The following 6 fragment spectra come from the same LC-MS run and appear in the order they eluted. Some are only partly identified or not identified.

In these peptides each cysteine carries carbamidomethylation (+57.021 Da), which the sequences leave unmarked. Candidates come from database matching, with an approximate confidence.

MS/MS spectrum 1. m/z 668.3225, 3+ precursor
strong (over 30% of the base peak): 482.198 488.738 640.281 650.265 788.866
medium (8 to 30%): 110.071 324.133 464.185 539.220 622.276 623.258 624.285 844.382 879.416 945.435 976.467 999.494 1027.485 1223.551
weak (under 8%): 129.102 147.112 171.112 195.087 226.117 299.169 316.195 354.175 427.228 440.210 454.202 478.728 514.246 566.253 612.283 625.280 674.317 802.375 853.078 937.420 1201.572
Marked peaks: -
Matches: unknown

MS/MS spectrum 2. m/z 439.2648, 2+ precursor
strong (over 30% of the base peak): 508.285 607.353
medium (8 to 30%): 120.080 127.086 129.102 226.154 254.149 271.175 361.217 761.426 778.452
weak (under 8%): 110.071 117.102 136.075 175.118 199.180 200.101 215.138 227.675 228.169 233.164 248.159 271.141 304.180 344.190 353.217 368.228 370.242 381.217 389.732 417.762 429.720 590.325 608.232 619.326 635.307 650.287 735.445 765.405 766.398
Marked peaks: [(175.118, "y1 +R"), (361.217, "y3 +SV"), (508.285, "y4 +F"), (607.353, "y5 +V"), (304.180, "y5(2+)"), (778.452, "y6 +K[Carbamyl]"), (389.732, "y6(2+)"), (271.175, "b2 +VK[Carbamyl]"), (370.242, "b3 +V"), (344.190, "y3-NH3"), (590.325, "y5-NH3"), (761.426, "y6-NH3"), (381.217, "y6-NH3(2+)"), (254.149, "b2-NH3"), (353.217, "b3-NH3"), (120.080, "imm(F)")]
Matches:
- VK[Carbamyl]VFSVR [0.90]

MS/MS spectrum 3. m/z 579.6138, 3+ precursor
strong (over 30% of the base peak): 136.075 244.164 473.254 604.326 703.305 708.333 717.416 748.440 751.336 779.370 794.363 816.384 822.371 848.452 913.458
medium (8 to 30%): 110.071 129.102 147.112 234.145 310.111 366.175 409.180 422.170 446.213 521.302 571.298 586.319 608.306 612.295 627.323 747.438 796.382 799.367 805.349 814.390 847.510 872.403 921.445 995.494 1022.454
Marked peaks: [(147.112, "y1 +K"), (422.170, "y3 +CD"), (751.336, "y6 +GTK[Carbamyl]"), (822.371, "y7 +A"), (921.445, "y8 +V"), (703.305, "b7"), (816.384, "b8 +L"), (129.102, "y1-H2O"), (805.349, "y7-NH3")]
Matches:
- LGGEVSCLVAGTK[Carbamyl]CDK [0.40]
- something unlisted [0.60]

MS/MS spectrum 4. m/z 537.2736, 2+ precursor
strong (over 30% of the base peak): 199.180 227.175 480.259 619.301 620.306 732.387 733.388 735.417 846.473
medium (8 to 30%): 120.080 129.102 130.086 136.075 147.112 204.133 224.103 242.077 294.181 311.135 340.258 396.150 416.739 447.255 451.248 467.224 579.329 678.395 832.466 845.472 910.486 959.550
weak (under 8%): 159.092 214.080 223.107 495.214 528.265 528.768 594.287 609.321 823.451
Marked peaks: [(147.112, "y1 +K"), (294.181, "y2 +F"), (480.259, "y3 +W"), (579.329, "y4 +V"), (678.395, "y5 +V"), (735.417, "y6 +G"), (832.466, "y7 +P"), (416.739, "y7(2+)"), (451.248, "y8(2+) +S[Dehydrated]"), (242.077, "b3 +GDS[Dehydrated]"), (396.150, "b5 +PG"), (495.214, "b6 +V"), (594.287, "b7 +V"), (129.102, "y1-H2O"), (130.086, "y1-NH3"), (214.080, "a3"), (467.224, "a6"), (528.265, "precursor-H2O(2+)"), (224.103, "internal S[Dehydrated]PG"), (120.080, "imm(F)"), (159.092, "imm(W)"), (528.768, "precursor-H2O(2+)+i")]
Matches:
- GDS[Dehydrated]PGVVWFK [0.75]
- GD[Dehydrated]SPGVVWFK [0.15]

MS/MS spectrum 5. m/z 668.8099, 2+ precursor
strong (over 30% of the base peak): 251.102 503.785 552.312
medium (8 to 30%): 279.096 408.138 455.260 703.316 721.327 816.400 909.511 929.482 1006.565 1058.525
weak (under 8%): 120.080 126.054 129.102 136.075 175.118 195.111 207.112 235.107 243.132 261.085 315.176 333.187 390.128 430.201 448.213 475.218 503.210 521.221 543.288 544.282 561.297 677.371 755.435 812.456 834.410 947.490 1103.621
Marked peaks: -
Matches: unidentified

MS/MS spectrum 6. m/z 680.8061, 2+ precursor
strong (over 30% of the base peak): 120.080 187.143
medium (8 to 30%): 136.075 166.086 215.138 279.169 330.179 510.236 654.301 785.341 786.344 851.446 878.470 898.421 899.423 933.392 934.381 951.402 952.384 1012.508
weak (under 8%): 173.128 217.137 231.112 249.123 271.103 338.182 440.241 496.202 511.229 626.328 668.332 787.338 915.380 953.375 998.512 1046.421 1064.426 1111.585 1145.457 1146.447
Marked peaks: [(166.086, "y1 +F"), (279.169, "y2 +L"), (951.402, "b9"), (933.392, "b9-H2O"), (934.381, "b9-NH3"), (1064.426, "b10-H2O"), (120.080, "imm(F)")]
Matches:
- EEATTFSNAMLF [0.85]
- something unlisted [0.15]

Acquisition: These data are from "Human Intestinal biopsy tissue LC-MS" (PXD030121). Source organism: Homo sapiens. Experimental condition: material: colon biopsy tissue; clinical group: severe ulcerative colitis; treatment: none (no infliximab history). Enzyme used for proteolysis: trypsin. Mass spectrometer Orbitrap Exploris 480, fragmentation HCD.